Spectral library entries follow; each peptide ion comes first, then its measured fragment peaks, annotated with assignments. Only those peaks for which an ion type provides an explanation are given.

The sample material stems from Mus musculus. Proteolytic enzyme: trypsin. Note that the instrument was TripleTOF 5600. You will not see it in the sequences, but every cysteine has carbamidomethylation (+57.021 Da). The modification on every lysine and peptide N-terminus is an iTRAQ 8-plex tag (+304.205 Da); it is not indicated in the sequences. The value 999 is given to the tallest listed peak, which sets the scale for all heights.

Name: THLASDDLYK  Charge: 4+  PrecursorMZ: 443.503
(110.073 593) [Imm-H]  (136.075 999) [Imm-Y]  (406.257 361) [b1]  (465.254 96) [b6 2+]  (515.320 232) [a2]
(525.318 122) [b2-H2O]  (543.316 233) [b2]  (614.383 205) [y2]  (656.407 164) [b3]  (709.457 64) [y3-H2O]
(727.428 94) [b4]  (1044.528 85) [b7]
Conf.: 99%

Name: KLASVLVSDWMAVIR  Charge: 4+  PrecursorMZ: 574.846
(159.092 964) [Imm-W]  (175.120 323) [y1]  (185.165 94) [int. VL-CO]  (213.161 47) [int. VL]  (271.176 199) [y2-NH3]
(318.125 59) [int. WM]  (425.798 214) [b2 2+]  (458.309 999) [y4]  (589.345 780) [y5]  (610.920 266) [b6 2+]
(737.506 350) [b1]  (775.429 407) [y6]  (822.592 77) [a2]  (850.597 65) [b2]  (890.463 65) [y7]
(921.635 297) [b3]  (977.490 303) [y8]  (980.674 114) [a4]  (990.652 86) [b4-H2O]  (1008.656 466) [b4]
(1076.575 89) [y9]  (1089.720 278) [b5-H2O]  (1107.737 511) [b5]  (1319.907 106) [b7]  (1521.947 273) [b9]
Conf.: 99%

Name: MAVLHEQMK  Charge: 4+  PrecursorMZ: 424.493
(104.050 124) [Imm-M]  (110.071 999) [Imm-H]  (350.219 166) [int. VLH]  (408.253 104) [a1]  (436.253 309) [b1]
(451.315 408) [y1]  (479.301 78) [a2]  (480.254 76) [y5-NH3 2+]  (493.282 93) [b6 2+]  (507.279 183) [b2]
(548.291 72) [b7-H2O 2+]  (582.353 137) [y2]  (606.361 223) [b3]  (692.398 104) [y3-H2O]  (693.381 104) [y3-NH3]
(719.432 174) [b4]  (839.471 98) [y4]  (976.507 131) [y5]  (1113.581 91) [b7]
Conf.: 99%